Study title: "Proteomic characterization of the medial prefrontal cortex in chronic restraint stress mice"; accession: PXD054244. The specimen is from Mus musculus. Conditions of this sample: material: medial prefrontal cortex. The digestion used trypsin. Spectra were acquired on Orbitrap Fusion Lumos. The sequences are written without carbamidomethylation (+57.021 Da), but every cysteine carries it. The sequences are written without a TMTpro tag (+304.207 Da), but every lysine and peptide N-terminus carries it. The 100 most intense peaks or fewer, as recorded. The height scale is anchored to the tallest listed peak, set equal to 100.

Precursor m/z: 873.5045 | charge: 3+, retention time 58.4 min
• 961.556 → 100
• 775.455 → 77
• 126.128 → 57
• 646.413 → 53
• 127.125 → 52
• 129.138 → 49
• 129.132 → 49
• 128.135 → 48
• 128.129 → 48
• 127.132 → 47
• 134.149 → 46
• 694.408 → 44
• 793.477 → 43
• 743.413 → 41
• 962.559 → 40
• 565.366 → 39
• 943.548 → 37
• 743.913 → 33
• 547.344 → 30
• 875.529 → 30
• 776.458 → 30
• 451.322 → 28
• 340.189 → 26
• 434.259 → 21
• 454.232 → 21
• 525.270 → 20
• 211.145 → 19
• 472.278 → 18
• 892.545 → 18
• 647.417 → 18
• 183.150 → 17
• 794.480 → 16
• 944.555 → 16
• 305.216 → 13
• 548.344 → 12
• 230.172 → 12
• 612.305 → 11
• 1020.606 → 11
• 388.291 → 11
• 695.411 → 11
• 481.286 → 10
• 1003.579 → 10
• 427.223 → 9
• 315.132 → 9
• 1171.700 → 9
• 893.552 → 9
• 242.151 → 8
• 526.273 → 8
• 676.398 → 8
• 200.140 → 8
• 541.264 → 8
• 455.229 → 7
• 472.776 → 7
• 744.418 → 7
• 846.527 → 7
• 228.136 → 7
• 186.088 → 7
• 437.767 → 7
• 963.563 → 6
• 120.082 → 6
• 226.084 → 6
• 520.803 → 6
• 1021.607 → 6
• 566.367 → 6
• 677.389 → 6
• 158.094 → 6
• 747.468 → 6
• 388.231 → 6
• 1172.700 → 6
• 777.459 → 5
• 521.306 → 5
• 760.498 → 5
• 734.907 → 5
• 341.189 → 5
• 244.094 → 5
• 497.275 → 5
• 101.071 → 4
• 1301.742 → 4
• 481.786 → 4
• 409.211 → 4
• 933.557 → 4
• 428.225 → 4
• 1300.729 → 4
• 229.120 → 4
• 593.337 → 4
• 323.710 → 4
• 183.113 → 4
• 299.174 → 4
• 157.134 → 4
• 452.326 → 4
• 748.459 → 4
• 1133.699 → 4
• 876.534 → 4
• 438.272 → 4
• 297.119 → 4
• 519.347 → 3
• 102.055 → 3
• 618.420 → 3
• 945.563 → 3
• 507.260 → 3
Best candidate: ELVEVSPLENAIQVVENK (99%)
PTMs: only the fixed ones | Elemental formula: C104[13C]14H198N24[15N]4O37 | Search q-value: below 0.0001 | From protein: Dedicator of cytokinesis protein 3 (Dock3, Q8CIQ7) | Order not shown by the fragments: V5-S6, P7-L8, N10-A11
Fragment assignments: 451.322 [y1]; 565.366 [y2]; 694.408 [y3]; 793.477 [y4]; 892.545 [y5]; 1020.606 [y6]; 1133.699 [y7]; 434.259 [b1]; 547.344 [b2]; 646.413 [b3]; 775.455 [b4]; 961.556 [b6]; 1171.700 [b8]; 1300.729 [b9]; 676.398 [y3-18]; 677.389 [y3-17]; 437.767 [y5-18^2]; 1003.579 [y6-17]; 1301.742 [y9-17]; 943.548 [b6-18]; 519.347 [a2]; 618.420 [a3]; 933.557 [a6]; 158.094 [NA-28 internal]; 183.150 [PL-28 internal]; 186.088 [NA internal]; 200.140 [QV-28 internal]; 211.145 [PL internal]; 226.084 [EN-18 internal]; 228.136 [QV internal]; 229.120 [VE internal]; 242.151 [IQ internal]; 244.094 [EN internal]; 297.119 [ENA-18 internal]; 299.174 [NAI internal]; 315.132 [ENA internal]; 340.189 [PLE internal]; 427.223 [SPLE internal]; 454.232 [PLEN internal]; 525.270 [PLENA internal]; 101.071 [Imm-Q]; 102.055 [Imm-E]; 305.216 [cleaved tag]; 126.128 [reporter ion]; 127.125 [reporter ion]; 127.132 [reporter ion]; 128.129 [reporter ion]; 128.135 [reporter ion]; 129.132 [reporter ion]; 129.138 [reporter ion]; 134.149 [reporter ion]; 341.189 [PLE internal 13C]; 428.225 [SPLE internal 13C]; 438.272 [y5-18^2 13C]; 452.326 [y1 13C]; 526.273 [PLENA internal 13C]; 548.344 [b2 13C]; 566.367 [y2 13C]; 647.417 [b3 13C]; 695.411 [y3 13C]; 776.458 [b4 13C]; 777.459 [b4 13C2]; 794.480 [y4 13C]; 893.552 [y5 13C]; 944.555 [b6-18 13C]; 945.563 [b6-18 13C2]; 962.559 [b6 13C]; 963.563 [b6 13C2]; 1021.607 [y6 13C]; 1172.700 [b8 13C]